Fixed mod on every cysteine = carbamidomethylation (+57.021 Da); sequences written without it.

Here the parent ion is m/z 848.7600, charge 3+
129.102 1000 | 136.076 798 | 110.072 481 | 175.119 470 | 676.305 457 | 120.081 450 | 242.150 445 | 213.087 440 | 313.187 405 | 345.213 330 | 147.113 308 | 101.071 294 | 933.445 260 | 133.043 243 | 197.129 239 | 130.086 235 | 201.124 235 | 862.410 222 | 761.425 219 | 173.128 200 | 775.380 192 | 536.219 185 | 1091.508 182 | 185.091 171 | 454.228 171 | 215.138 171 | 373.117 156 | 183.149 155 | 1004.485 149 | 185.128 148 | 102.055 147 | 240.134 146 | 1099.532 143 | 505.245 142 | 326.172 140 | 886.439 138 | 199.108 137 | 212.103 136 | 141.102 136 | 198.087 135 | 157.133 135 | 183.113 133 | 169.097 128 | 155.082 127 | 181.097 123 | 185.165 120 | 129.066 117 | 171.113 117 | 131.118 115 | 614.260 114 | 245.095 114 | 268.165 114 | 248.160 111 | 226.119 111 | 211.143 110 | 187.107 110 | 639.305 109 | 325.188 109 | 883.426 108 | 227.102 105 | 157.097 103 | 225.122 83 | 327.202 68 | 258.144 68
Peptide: IQALQTACPDLQLSAASVGNCPTK picked at isotope +1 (prob. 90%)
PTMs: only the fixed ones; Elemental formula: C106H179N31O37S2; Organism: Homo sapiens; Order taken from the database: I1-Q2, L4-C8, P9-L13, G19-N20
Annotated peaks: y1-H2O (129.102) | y6 (676.305) | b2 (242.150) | b3 (313.187) | y3 (345.213) | y1 (147.113) | immonium Q (101.071) | y9 (933.445) | immonium C(cam) (133.043) | y1-NH3 (130.086) | y8 (862.410) | y7 (775.380) | y11 (1091.508) | PDLQ internal (454.228) | CPD internal (373.117) | y10 (1004.485) | ASV-H2O internal (240.134) | y4 (505.245) | PDL internal (326.172) | b8 (886.439) | y2 (248.160) | b2-NH3 (225.122) | y3-H2O (327.202) | ASV internal (258.144)

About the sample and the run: The material is from Homo sapiens. Experimental condition: strain: HUVEC (primary human umbilical vein endothelial cells); material: endothelial cells; treatment: interleukin 1-beta; extract: cytoplasmic fraction; method: Q Exactive, data-dependent acquisition, label-free. Cleaved with trypsin. The peptide ions were fragmented by HCD.